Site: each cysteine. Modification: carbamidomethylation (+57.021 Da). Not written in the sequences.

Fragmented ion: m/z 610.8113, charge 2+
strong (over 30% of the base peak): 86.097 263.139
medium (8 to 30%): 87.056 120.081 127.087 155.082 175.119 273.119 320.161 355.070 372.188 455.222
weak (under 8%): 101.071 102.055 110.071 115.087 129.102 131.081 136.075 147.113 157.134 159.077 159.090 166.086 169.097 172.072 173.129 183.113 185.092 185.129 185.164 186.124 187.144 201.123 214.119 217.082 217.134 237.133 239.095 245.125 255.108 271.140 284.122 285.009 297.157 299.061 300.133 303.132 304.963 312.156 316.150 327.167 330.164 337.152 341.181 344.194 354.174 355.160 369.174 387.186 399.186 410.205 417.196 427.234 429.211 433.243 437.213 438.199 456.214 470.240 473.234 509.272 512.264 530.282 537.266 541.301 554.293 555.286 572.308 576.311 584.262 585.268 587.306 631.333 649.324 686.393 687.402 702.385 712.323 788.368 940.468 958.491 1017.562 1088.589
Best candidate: TGNVTVTDLGPF
Est. probability: 99%
Competing matches: n/a
Modified residues: none
Chemical formula: C54H85N13O19
Calculated mass: 1219.6085 Da
Matched intensity: 71%
Neutral mass: 1219.608 Da
Ion assignments: y1 = 166.086, y2 = 263.139, y3 = 320.161, y4 = 433.243, y6 = 649.324, b2 = 159.077, b3 = 273.119, b4 = 372.188, b5 = 473.234, b6 = 572.308, b8 = 788.368, b10 = 958.491, b3-H2O = 255.108, b4-H2O = 354.174, b4-NH3 = 355.160, b5-H2O = 455.222, b5-NH3 = 456.214, b6-H2O = 554.293, b10-H2O = 940.468, a2 = 131.081, a3 = 245.125, a4 = 344.194, internal GP-CO = 127.087, internal GP = 155.082, internal GN = 172.072, internal VT-CO = 173.129, internal VT-H2O = 183.113, internal NV-CO = 186.124, internal VT = 201.123, internal NV = 214.119, internal TD = 217.082, internal GNV = 271.140, internal TDL-H2O = 312.156, internal VTD = 316.150, internal TDL = 330.164, internal TDLG = 387.186, internal TVTD = 417.196, immonium L/I = 86.097, immonium N = 87.056, immonium F = 120.081

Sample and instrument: Organism: Dreissena polymorpha. The sample was digested using trypsin. The measurements were made on Q Exactive.